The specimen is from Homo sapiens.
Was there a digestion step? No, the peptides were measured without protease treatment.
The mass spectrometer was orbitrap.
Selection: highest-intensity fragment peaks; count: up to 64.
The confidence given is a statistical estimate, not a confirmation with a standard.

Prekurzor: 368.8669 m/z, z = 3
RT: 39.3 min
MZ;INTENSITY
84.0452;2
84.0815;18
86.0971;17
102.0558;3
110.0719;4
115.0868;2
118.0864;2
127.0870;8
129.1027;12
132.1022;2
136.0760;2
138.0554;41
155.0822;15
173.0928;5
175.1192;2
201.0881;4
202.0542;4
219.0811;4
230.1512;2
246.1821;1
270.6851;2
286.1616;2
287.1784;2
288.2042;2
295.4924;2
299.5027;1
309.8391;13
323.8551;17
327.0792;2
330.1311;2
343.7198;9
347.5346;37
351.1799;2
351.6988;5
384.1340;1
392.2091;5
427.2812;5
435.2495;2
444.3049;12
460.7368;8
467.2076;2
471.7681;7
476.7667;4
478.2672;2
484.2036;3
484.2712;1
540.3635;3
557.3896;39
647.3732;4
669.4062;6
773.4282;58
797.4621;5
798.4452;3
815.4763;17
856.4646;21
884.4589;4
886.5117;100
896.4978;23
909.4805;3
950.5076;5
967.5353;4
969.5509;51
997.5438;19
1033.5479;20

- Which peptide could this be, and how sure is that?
  AM[Oxidation]AEEIRRL (99%)

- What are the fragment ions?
  m/z 132.1022: y1+
m/z 288.2042: y2+
m/z 444.3049: y3+
m/z 557.3896: y4+
m/z 343.7198: y5++
m/z 815.4763: y6+
m/z 886.5117: y7+
m/z 1033.5479: y8+
m/z 219.0811: b2+
m/z 427.2812: y3-NH3+
m/z 540.3635: y4-NH3+
m/z 270.6851: y4-NH3++
m/z 669.4062: y5-NH3+
m/z 797.4621: y6-H2O+
m/z 798.4452: y6-NH3+
m/z 435.2495: y7-NH3++
m/z 969.5509: y8-CH4SO+
m/z 155.0822: b2-CH4SO+
m/z 484.2036: b5-CH4SO+
m/z 347.5346: precursor-CH4SO+++
m/z 330.1311: AEE internal
m/z 84.0452: E-H2O immonium
m/z 86.0971: L/I immonium
m/z 102.0558: E immonium